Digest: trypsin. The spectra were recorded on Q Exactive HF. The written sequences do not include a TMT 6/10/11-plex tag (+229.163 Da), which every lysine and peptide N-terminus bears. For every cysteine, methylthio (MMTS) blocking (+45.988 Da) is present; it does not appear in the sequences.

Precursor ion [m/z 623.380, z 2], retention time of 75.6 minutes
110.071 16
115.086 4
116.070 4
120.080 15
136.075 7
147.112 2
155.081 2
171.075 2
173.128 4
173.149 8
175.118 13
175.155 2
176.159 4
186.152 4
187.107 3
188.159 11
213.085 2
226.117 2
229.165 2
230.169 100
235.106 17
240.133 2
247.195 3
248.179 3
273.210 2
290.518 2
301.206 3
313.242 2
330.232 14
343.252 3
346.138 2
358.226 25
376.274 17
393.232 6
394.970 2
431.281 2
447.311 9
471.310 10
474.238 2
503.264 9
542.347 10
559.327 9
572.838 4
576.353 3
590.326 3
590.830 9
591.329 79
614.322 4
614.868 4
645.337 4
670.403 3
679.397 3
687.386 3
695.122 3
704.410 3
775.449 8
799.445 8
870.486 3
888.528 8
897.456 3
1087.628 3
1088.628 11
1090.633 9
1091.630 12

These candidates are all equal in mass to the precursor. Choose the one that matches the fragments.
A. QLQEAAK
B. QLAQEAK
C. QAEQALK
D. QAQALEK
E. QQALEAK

The answer is B, QLAQEAK.

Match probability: 0.99
Peak annotations: 230.17 = whole tag, 330.23 = a(1), 358.23 = b(1), 376.27 = y(1), 447.31 = y(2), 471.31 = b(2), 542.35 = b(3), 559.33 = y(3)-17, 576.35 = y(3), 614.87 = precursor-17^2+, 670.40 = b(4), 687.39 = y(4)-17, 704.41 = y(4), 775.45 = y(5), 799.45 = b(5), 870.49 = b(6), 888.53 = y(6)